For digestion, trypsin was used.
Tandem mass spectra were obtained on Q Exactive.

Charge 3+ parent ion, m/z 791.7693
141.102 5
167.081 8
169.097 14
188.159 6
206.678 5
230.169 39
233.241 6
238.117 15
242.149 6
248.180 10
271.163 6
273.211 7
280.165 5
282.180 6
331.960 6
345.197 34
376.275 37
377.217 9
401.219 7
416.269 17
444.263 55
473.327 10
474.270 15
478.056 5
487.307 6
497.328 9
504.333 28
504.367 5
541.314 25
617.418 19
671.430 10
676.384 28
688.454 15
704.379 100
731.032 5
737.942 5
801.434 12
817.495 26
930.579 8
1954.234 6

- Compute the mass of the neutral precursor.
  (m/z − 1.00728) × 3 = 2372.286 Da.

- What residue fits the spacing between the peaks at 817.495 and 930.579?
  For a gap of 113.084, the match is leucine or isoleucine (L/I), with residue mass 113.084.

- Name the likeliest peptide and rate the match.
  {"(+229.16)-DVPYPPPLS(+79.97)PAIEAIQK(+229.16)": "99%"}

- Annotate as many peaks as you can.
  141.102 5 int PA-28
167.081 8 unassigned
169.097 14 int PA
188.159 6 unassigned
206.678 5 unassigned
230.169 39 cleaved tag
233.241 6 unassigned
238.117 15 unassigned
242.149 6 int IQ
248.180 10 unassigned
271.163 6 unassigned
273.211 7 unassigned
280.165 5 unassigned
282.180 6 int PAI
331.960 6 unassigned
345.197 34 b1
376.275 37 y1
377.217 9 unassigned
401.219 7 unassigned
416.269 17 a2
444.263 55 b2
473.327 10 unassigned
474.270 15 unassigned
478.056 5 unassigned
487.307 6 y2-17
497.328 9 unassigned
504.333 28 y2
504.367 5 unassigned
541.314 25 b3
617.418 19 y3
671.430 10 y4-17
676.384 28 a4
688.454 15 y4
704.379 100 b4
731.032 5 unassigned
737.942 5 y12-98^2
801.434 12 b5
817.495 26 y5
930.579 8 y6
1954.234 6 unassigned

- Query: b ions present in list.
  b1, b2, b3, b4 and b5.

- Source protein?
  Prostaglandin reductase 2 (PTGR2, Q8N8N7), residues 262 to 278.

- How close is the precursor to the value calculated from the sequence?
  A theoretical m/z of 791.7672 puts the error at +2.6 ppm.